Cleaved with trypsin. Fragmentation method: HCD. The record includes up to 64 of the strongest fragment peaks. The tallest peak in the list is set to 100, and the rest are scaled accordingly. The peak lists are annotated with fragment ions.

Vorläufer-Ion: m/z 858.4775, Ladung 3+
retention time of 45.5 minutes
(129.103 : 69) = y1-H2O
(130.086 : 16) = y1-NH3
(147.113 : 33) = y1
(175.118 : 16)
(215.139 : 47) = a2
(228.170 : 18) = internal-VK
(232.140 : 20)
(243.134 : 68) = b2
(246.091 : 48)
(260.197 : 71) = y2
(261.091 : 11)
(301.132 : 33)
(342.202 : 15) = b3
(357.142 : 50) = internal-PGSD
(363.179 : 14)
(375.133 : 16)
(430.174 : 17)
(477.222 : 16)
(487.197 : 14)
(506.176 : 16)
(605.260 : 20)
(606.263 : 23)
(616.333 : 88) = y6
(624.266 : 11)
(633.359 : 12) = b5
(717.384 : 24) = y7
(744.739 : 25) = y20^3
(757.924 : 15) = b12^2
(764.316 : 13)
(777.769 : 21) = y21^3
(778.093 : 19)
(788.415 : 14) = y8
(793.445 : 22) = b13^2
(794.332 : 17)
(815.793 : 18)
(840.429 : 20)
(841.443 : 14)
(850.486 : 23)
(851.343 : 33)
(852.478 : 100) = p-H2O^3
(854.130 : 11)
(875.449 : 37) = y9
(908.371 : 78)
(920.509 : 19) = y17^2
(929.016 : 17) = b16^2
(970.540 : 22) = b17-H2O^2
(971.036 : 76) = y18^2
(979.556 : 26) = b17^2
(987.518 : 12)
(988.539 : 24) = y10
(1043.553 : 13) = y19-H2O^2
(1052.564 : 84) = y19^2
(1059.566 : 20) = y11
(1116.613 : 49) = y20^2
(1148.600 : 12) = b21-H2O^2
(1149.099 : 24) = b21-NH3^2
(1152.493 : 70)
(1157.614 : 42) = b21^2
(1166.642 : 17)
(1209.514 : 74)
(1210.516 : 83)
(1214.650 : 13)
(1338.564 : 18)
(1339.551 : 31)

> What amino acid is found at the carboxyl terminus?
K, lysine.

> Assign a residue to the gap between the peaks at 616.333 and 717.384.
Here the gap is 101.051, a match for threonine (T) with its residue mass of 101.048.

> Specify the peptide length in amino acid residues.
Its length is 23 residues.

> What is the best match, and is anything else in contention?
1. ELVKYTNHFRILALSATPGSDIK (0.99)